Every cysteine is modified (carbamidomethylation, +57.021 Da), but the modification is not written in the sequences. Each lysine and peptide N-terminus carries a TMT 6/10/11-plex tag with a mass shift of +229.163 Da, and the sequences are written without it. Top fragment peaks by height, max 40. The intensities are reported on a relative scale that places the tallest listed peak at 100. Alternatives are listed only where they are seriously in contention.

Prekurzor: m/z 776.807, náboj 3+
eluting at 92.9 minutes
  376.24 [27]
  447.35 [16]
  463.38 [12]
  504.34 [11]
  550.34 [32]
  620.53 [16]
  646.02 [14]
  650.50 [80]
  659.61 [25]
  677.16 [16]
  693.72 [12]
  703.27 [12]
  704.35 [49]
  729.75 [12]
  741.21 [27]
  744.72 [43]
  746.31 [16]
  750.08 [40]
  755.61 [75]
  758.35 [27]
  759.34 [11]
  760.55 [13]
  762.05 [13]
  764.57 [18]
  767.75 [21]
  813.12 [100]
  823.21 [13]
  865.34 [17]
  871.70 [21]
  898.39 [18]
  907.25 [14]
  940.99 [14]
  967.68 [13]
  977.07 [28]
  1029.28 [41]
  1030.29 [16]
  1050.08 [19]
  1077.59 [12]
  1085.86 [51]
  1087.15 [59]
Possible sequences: {"GTGTIIVAKPLDAEQK": 0.99}
Elemental formula: C96[13C]12H185N22[15N]3O30
Taxon: Homo sapiens
Residues the ladder does not order: G1-V7, A8-K9, P10-L11, A13-E14
Assignments: y1 376.24; y2 504.34; b9^2 650.50; y4 704.35; y9^2 729.75; b11^2 755.61; b12^2 813.12; b7 871.70; b15^2 977.07; y7 1029.28; y7 13C 1030.29

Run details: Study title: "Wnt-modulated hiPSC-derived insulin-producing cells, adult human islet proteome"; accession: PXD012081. In terms of species, the sample is from Homo sapiens. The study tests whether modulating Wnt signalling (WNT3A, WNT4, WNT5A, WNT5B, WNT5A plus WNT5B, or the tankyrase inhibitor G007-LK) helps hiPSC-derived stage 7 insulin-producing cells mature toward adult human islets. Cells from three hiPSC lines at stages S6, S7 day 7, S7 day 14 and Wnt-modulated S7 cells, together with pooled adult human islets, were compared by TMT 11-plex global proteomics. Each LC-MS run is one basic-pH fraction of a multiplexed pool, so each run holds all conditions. Recorded for this sample: run type: fraction series; material: hiPSC-derived pancreatic endocrine cells and adult pancreatic islets (mixed in TMT pool); extract: basic pH reversed-phase peptide fraction. Digest: trypsin. Instrument and fragmentation method: Orbitrap Fusion, CID. Fragment tolerance: 0.5 m/z.